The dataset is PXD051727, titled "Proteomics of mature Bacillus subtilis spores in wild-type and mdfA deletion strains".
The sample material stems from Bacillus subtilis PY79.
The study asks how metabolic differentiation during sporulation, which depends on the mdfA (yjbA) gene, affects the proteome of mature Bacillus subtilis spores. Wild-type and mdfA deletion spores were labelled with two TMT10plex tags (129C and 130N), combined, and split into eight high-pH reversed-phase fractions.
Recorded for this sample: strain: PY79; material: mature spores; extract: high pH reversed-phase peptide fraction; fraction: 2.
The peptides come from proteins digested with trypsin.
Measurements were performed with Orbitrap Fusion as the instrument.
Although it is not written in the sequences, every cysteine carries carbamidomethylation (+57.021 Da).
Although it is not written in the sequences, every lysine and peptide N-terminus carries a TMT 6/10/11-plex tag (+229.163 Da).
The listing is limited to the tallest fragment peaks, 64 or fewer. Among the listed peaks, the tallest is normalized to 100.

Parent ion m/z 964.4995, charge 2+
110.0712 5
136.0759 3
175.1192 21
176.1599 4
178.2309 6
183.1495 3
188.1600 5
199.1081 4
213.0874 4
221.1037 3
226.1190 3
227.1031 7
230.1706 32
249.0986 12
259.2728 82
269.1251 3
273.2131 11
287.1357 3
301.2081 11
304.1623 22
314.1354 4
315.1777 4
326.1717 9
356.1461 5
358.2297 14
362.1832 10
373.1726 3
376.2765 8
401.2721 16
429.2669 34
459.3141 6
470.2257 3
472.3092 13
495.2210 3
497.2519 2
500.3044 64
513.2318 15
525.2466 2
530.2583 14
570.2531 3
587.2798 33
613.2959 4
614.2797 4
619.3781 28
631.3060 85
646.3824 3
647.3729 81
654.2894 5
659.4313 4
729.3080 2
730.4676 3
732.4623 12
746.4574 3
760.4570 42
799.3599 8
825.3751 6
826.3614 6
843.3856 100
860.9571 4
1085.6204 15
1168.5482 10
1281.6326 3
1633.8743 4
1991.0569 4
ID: AGAAFLPIDPDTPEER
Certainty: confident
Calculated mass: 1926.9890 Da; Precursor error: -2.4 ppm; Intensity explained: 74%; Backbone bonds with an ion: 11 of 15; Species: Bacillus subtilis; Measured neutral mass: 1926.984 Da
Explained peaks: 175.1192 (y1 +R); 304.1623 (y2 +E); 530.2583 (y4 +PE); 631.3060 (y5 +T); 843.3856 (y7 +PD); 1168.5482 (y10 +PID); 1281.6326 (y11 +L); 301.2081 (b1 +A); 358.2297 (b2 +G); 429.2669 (b3 +A); 500.3044 (b4 +A); 647.3729 (b5 +F); 760.4570 (b6 +L); 1085.6204 (b9 +PID); 287.1357 (y2-NH3); 513.2318 (y4-NH3); 613.2959 (y5-H2O); 614.2797 (y5-NH3); 729.3080 (y6-NH3); 825.3751 (y7-H2O); 826.3614 (y7-NH3); 273.2131 (a1); 401.2721 (a3); 472.3092 (a4); 619.3781 (a5); 732.4623 (a6); 199.1081 (TP internal); 213.0874 (DP internal); 227.1031 (PE internal); 314.1354 (PDT internal); 326.1717 (PID internal); 356.1461 (PEE internal); 230.1706 (cleaved tag)